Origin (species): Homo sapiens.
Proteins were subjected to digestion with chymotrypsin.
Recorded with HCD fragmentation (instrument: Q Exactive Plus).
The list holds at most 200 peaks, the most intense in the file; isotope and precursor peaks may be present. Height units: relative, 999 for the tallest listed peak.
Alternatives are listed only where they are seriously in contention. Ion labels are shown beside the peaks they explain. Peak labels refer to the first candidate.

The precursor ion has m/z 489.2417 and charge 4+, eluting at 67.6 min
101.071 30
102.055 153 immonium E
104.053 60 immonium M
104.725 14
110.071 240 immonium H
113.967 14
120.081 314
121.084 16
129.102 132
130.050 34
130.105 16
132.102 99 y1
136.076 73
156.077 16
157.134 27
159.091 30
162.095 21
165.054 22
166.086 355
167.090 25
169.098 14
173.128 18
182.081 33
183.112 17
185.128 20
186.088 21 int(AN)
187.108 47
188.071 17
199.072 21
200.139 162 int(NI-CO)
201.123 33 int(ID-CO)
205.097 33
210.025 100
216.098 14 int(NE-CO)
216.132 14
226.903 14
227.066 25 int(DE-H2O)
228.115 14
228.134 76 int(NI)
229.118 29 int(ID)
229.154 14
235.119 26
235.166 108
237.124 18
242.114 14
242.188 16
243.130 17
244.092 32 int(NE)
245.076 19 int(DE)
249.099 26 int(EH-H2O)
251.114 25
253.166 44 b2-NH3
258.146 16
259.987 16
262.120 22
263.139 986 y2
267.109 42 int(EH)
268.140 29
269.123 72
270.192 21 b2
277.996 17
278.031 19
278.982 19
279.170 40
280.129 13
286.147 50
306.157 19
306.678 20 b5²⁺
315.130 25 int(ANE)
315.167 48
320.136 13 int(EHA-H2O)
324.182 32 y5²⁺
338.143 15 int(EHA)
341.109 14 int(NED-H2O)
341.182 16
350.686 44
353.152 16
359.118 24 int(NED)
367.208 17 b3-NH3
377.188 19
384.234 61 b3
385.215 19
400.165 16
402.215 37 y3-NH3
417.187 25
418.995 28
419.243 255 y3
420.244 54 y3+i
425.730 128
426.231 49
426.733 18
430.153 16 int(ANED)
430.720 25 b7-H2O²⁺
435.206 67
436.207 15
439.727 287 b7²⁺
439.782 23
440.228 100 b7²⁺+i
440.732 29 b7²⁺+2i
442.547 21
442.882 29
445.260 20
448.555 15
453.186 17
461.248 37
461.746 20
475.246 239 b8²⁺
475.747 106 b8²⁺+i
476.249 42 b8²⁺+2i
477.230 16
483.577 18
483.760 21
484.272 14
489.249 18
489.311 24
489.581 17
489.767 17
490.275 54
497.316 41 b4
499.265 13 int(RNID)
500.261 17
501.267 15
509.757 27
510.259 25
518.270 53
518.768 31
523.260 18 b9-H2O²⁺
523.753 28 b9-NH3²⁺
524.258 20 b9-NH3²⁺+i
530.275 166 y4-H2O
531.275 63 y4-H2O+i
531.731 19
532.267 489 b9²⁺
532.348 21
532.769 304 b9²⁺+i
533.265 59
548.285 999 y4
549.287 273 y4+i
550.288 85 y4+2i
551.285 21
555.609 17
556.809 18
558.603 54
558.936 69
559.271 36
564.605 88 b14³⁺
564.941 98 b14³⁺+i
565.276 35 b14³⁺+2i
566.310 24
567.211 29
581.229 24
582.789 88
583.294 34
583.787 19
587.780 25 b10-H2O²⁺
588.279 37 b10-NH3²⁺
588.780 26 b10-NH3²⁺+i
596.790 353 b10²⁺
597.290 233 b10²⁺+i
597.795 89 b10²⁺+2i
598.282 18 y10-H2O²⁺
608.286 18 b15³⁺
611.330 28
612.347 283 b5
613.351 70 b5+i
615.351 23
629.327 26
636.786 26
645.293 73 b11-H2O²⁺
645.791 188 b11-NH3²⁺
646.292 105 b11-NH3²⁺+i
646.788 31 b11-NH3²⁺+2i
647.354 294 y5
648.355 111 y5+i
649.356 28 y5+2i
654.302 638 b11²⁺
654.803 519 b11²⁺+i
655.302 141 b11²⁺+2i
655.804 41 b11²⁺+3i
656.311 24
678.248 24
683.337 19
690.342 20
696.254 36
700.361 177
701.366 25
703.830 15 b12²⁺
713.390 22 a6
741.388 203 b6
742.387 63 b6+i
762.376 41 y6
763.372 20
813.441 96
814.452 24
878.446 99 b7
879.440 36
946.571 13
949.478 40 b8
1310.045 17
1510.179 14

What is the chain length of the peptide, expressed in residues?
16 amino acid residues.

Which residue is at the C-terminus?
That is leucine or isoleucine (L/I).

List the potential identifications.
LRNIDEHANEDVERML - very strong, 99%

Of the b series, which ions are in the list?
b2, b3, b4, b5, b6, b7, b8, b9, b10, b11, b12, b14 and b15.